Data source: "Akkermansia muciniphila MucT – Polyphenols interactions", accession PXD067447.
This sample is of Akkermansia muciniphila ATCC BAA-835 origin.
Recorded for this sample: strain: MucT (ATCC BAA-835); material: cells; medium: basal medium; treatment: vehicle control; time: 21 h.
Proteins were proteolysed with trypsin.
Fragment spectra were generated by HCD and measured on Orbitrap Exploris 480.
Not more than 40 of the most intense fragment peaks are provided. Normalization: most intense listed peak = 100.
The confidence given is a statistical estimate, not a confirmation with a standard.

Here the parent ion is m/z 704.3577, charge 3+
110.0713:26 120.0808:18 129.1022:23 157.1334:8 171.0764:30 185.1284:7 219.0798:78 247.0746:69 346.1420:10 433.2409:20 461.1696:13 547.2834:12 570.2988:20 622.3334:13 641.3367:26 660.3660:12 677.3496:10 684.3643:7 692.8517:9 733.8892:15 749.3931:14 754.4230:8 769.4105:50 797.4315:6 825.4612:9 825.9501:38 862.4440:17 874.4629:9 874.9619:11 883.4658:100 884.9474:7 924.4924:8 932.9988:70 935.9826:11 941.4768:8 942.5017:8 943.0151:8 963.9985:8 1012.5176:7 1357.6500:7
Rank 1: DMVDLAIREGADAIAHGATGK (99%)
Modifications: none
Formula: C88H147N27O31S
Mass error: +1.7 ppm
Share of listed intensity explained: 78%
Residues whose order the peaks leave open: D1-M2, R8-D12, G17-K21
Explained peaks: 110.0713 -> immonium H | 129.1022 -> y1-H2O | 157.1334 -> internal LA-CO | 185.1284 -> internal LA | 219.0798 -> a2 | 247.0746 -> b2 | 346.1420 -> b3 | 433.2409 -> y5 | 461.1696 -> b4 | 570.2988 -> y6 | 622.3334 -> y19 3+ | 641.3367 -> y7 | 677.3496 -> y14 2+ | 733.8892 -> y15 2+ | 754.4230 -> y8 | 769.4105 -> y16 2+ | 825.4612 -> y9 | 825.9501 -> y17 2+ | 874.4629 -> y18-H2O 2+ | 874.9619 -> y18-NH3 2+ | 883.4658 -> y18 2+ | 924.4924 -> y19-NH3 2+ | 932.9988 -> y19 2+ | 1357.6500 -> b13